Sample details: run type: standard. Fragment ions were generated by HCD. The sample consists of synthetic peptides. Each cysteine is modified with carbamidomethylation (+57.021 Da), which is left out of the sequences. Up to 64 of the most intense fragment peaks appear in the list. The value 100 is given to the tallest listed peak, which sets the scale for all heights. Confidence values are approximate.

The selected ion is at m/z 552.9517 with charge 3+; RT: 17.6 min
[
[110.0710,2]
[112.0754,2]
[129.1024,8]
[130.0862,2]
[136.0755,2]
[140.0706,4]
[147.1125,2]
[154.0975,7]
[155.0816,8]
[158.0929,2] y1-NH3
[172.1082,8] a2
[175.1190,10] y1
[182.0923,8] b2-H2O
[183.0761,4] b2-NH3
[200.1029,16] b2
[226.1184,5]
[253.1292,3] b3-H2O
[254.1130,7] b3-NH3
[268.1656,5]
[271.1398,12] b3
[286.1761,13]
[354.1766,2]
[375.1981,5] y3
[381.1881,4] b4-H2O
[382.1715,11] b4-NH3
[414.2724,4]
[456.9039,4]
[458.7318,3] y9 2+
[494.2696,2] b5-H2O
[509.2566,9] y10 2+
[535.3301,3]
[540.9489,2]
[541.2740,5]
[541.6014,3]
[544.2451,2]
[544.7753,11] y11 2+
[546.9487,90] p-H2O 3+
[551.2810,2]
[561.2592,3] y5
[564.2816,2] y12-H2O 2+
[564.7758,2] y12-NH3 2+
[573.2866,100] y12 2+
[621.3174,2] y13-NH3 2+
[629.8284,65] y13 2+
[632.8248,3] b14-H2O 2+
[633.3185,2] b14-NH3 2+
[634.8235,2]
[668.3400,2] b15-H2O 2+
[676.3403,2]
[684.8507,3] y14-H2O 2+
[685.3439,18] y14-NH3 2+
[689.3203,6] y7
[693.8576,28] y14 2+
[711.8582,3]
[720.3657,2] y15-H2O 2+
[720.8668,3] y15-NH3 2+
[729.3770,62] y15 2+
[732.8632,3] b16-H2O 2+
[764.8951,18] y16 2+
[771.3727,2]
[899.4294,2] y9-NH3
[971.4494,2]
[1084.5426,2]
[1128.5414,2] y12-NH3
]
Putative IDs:
- QAAQLGATARGAGEAER (confidence 0.99)
Modifications: none; Matched intensity: 84%; Cleavages seen: 12 of 16; Measured neutral mass: 1655.833 Da